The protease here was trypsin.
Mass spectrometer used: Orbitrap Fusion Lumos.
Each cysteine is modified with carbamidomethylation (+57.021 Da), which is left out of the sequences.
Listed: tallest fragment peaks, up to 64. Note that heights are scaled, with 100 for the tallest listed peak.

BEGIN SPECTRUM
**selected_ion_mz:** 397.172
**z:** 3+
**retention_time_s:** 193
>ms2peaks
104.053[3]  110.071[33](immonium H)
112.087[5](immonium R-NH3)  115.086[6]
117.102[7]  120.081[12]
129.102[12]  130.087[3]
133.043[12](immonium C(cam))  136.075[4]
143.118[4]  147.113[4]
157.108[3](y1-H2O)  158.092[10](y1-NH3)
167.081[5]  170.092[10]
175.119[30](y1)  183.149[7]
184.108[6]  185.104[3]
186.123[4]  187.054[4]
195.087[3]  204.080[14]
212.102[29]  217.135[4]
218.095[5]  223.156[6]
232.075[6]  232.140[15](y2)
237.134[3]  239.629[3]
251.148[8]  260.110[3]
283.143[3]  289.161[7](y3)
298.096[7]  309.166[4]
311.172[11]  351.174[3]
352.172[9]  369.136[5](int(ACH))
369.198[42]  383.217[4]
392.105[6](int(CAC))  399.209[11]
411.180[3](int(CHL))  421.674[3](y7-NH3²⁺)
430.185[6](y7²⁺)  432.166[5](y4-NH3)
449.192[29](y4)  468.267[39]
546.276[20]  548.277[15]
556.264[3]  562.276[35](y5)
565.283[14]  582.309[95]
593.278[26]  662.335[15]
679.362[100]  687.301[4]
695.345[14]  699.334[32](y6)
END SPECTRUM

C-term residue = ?
It is arginine (R).

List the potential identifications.
VCACHLCGGR (confidence 0.99)

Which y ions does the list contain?
y1, y2, y3, y4, y5, y6 and y7.